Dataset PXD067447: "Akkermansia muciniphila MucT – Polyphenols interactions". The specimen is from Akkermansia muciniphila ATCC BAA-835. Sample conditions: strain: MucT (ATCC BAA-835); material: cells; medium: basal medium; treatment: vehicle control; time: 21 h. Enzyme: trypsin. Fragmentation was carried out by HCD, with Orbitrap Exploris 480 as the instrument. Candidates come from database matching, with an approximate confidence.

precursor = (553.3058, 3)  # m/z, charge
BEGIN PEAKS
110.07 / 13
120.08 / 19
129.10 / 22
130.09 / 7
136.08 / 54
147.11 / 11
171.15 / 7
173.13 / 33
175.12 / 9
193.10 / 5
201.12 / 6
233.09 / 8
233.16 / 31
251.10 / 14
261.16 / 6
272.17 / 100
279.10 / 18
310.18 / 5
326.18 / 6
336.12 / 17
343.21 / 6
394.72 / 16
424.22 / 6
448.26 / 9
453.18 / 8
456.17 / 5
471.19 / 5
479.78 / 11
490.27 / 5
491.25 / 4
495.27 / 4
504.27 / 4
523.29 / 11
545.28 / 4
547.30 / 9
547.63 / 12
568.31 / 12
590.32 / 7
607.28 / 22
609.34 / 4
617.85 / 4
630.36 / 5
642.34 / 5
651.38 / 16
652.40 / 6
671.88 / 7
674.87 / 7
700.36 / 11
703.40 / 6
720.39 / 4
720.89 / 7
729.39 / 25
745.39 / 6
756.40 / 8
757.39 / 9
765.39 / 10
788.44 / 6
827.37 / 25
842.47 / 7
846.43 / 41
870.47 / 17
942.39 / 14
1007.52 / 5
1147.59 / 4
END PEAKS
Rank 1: SLDLRDGIHKVNYK, 0.99
Formula: C73H120N22O22 | Precursor error: +0.5 ppm | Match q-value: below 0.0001 | Organism: Akkermansia muciniphila | Measured neutral mass: 1656.896 Da
Peaks accounted for:
BEGIN PEAKS
110.07 / 13 imm H
120.08 / 19 none
129.10 / 22 y1-H2O
130.09 / 7 y1-NH3
136.08 / 54 imm Y
147.11 / 11 y1
171.15 / 7 none
173.13 / 33 a2
175.12 / 9 none
193.10 / 5 none
201.12 / 6 b2
233.09 / 8 none
233.16 / 31 none
251.10 / 14 none
261.16 / 6 none
272.17 / 100 none
279.10 / 18 none
310.18 / 5 y2
326.18 / 6 none
336.12 / 17 none
343.21 / 6 none
394.72 / 16 y6(2+)
424.22 / 6 y3
448.26 / 9 y11(3+)
453.18 / 8 none
456.17 / 5 none
471.19 / 5 none
479.78 / 11 y8(2+)
490.27 / 5 none
491.25 / 4 none
495.27 / 4 none
504.27 / 4 b9(2+)
523.29 / 11 y4
545.28 / 4 none
547.30 / 9 prec-H2O(3+)
547.63 / 12 prec-NH3(3+)
568.31 / 12 b10(2+)
590.32 / 7 none
607.28 / 22 none
609.34 / 4 b11-NH3(2+)
617.85 / 4 b11(2+)
630.36 / 5 none
642.34 / 5 none
651.38 / 16 y5
652.40 / 6 none
671.88 / 7 y11(2+)
674.87 / 7 b12(2+)
700.36 / 11 b6
703.40 / 6 none
720.39 / 4 y12-H2O(2+)
720.89 / 7 y12-NH3(2+)
729.39 / 25 y12(2+)
745.39 / 6 none
756.40 / 8 b13(2+)
757.39 / 9 b7
765.39 / 10 none
788.44 / 6 y6
827.37 / 25 none
842.47 / 7 a8
846.43 / 41 none
870.47 / 17 b8
942.39 / 14 none
1007.52 / 5 b9
1147.59 / 4 none
END PEAKS